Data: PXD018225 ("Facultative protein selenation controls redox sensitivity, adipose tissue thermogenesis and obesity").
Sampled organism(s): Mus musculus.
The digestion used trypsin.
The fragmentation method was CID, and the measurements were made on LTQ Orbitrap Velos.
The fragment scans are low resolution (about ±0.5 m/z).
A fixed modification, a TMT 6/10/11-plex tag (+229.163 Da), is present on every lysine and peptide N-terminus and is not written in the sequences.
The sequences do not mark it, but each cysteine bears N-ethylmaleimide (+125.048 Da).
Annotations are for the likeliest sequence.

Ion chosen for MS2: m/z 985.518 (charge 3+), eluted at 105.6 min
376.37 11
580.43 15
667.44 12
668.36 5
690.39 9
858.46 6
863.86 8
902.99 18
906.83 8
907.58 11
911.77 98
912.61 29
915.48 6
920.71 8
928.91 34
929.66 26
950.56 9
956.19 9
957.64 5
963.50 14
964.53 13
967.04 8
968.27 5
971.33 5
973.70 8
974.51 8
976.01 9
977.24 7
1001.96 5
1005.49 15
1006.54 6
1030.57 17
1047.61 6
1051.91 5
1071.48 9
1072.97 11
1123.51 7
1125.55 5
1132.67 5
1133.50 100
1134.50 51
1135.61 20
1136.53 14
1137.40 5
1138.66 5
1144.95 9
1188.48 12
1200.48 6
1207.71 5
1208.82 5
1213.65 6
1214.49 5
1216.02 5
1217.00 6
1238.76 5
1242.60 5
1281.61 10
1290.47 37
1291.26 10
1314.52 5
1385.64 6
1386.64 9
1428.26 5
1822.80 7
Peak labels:
y(19) 2+ or b(9): 1133.50
y(15) 2+: 911.77
b(23) 2+: 1290.47
y(7): 1030.57
y(3): 580.43
b(8): 1005.49
b(21) 2+: 1188.48
y(4): 667.44
y(1): 376.37
b(23)-H2O 2+ or b(23)-NH3 2+: 1281.61
b(20) 2+: 1144.95
y(16) 2+: 976.01
b(5): 690.39
b(19) 2+: 1071.48
b(8) iso1: 1006.54
y(11): 1385.64
b(7): 858.46
b(10)-NH3: 1213.65
y(6): 915.48
b(10)-NH3 iso1: 1214.49
y(4) iso1: 668.36
y(8)-H2O: 1125.55
b(22)-H2O 2+: 1207.71
Best candidate: TSQGSPAFQPPEIANGLDTFSGFK [99%]
Modified residues: only the fixed ones
Cleavages seen: 11 of 23
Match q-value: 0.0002
Neutral mass: 2953.532 Da